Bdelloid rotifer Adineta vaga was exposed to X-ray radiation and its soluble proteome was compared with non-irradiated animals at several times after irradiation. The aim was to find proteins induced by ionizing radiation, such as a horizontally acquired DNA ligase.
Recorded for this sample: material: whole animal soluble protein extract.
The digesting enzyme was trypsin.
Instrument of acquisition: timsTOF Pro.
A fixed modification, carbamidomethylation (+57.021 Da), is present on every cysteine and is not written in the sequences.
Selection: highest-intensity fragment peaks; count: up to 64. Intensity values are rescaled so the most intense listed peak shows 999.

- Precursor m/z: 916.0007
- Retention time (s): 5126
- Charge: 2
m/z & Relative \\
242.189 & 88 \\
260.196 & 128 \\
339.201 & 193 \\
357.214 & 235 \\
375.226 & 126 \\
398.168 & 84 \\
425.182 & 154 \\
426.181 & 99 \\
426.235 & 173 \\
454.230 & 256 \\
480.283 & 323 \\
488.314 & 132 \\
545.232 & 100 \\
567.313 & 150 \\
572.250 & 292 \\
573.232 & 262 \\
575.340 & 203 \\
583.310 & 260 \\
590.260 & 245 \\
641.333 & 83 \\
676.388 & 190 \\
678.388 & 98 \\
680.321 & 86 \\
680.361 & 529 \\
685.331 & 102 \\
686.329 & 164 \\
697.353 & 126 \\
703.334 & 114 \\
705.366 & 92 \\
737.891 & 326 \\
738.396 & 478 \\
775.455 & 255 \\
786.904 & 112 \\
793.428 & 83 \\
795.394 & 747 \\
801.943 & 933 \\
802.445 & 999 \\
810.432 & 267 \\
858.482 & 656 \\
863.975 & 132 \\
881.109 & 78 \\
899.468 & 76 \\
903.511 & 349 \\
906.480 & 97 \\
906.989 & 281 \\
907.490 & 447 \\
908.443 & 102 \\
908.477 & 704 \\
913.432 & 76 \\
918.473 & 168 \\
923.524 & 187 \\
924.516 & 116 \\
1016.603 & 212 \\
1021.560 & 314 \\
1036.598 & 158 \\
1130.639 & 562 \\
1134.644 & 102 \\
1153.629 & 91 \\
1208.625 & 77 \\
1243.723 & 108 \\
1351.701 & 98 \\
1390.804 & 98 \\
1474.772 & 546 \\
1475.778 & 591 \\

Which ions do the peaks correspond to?
y2 at 260.196; y4 at 480.283; y6 at 680.361; y7 at 795.394; y8 at 908.477; y9 at 1021.560; y10 at 1134.644; y13 at 1474.772; y13^2 at 737.891; y14^2 at 801.943; y15^2 at 858.482; b3 at 357.214; b5 at 583.310; b6 at 697.353; b7 at 810.432; b8 at 923.524; b9 at 1036.598; b12 at 1351.701; y2-H2O at 242.189; y14-NH3^2 at 793.428; b3-H2O at 339.201; b6-NH3 at 680.321; b8-NH3 at 906.480; b10-H2O^2 at 567.313; p-H2O^2 at 906.989; p-NH3^2 at 907.490; int. PENL at 454.230; y13^2 13C at 738.396; y14^2 13C at 802.445; y13 13C at 1475.778

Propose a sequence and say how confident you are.
DLKPENLLIDAEGYLK (0.99)

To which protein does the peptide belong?
cAMP-dependent protein kinase (EDS130_LOCUS5990, A0A813U844, Adineta ricciae), residues 375 to 390 (other genes whose proteins hold it: 7).

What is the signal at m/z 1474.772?
m/z 1474.772: y13, the last 13 residues (PENLLIDAEGYLK), charge 1+.

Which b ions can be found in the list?
b3, b5, b6, b7, b8, b9 and b12.

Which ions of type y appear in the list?
y2, y4, y6, y7, y8, y9, y10, y13, y14 and y15.